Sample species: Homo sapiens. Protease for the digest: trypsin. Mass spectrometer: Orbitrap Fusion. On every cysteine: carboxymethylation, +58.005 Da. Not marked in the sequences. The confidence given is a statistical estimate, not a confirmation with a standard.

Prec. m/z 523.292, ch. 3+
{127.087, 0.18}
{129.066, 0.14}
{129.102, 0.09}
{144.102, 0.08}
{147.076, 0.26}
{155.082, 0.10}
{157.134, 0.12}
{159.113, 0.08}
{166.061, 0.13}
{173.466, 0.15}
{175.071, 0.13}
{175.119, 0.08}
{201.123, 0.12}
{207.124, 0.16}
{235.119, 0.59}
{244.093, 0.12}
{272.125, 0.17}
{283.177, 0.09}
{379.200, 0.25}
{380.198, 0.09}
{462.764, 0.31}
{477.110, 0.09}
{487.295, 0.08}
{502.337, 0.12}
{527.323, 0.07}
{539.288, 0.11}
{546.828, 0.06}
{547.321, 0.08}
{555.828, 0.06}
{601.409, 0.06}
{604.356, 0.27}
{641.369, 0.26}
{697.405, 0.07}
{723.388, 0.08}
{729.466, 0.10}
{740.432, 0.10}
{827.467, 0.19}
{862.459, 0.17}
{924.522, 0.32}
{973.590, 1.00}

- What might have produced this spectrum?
  SSSVPHPFQVTLLR
ID confidence: high

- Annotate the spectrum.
  147.076: a2 | 175.071: b2 | 175.119: y1 | 244.093: b3-H2O | 487.295: y8++ | 502.337: y4 | 546.828: y9-H2O++ | 547.321: y9-NH3++ | 555.828: y9++ | 601.409: y5 | 604.356: y10++ | 697.405: y12++ | 729.466: y6 | 973.590: y8

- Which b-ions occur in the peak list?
  b2.

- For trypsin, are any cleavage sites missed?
  Missed cleavages: none.